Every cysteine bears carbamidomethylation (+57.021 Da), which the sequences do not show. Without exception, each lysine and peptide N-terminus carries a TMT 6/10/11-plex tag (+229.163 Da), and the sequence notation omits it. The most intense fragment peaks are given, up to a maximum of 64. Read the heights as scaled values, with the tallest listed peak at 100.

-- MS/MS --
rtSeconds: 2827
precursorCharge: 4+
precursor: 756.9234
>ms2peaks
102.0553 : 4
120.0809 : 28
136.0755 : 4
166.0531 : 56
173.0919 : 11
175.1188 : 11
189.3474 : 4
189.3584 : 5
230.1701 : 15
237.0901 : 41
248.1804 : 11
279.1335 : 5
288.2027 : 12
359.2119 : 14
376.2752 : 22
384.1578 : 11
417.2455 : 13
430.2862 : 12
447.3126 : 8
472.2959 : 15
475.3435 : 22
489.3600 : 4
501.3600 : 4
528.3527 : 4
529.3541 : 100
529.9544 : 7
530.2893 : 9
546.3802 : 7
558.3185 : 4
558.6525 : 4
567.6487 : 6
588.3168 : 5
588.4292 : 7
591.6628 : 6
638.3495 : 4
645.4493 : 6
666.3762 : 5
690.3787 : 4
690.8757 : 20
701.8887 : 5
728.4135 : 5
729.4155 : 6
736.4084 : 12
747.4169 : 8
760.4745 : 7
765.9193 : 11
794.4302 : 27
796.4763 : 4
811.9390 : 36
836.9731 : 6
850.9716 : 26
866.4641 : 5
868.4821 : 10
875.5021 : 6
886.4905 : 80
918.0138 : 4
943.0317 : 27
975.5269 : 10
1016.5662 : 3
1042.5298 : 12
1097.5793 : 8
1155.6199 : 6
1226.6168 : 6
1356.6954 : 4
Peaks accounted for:
102.0553	Imm-E
230.1701	cleaved tag
376.2752	y1
475.3435	y2
588.4292	y3
645.4493	y4
690.8757	b11^2
747.4169	b12^2
760.4745	y5
811.9390	b13^2
868.4821	b14^2
875.5021	y6
918.0138	b15^2
975.5269	b16^2
Rank 1: IRPQLQADGGDIELVDVTDDGIVK
Assignment confidence: 0.99
PTMs: only the fixed ones; Molecular formula: C126[13C]8H224N32[15N]2O44; Monoisotopic mass: 3023.6545 Da; Error: +3.3 ppm; Bond coverage: 12 of 23; From protein: NifU family protein (DQK91_00555, A0A6P1ZM88); Position in protein: 12-35; Organism: Oceanidesulfovibrio marinus; Stretches of unproven order: I1-D11, V17-T18
Probably mixed in: ELPQVWDELR, 2+, precursor 757.41. Ions: y1 175.1188, y2 288.2027, y3 417.2455, b2 472.2959, b5 796.4763, y8 1042.5298, b7 1097.5793, y9 1155.6199, b8 1226.6168

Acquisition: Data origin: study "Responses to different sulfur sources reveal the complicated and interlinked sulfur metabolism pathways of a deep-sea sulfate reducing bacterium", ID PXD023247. The analysed material came from Oceanidesulfovibrio marinus. The sample: run type: fraction series; strain: CS1; material: cells. Protease used: trypsin. Spectra were recorded on Q Exactive Plus using HCD fragmentation.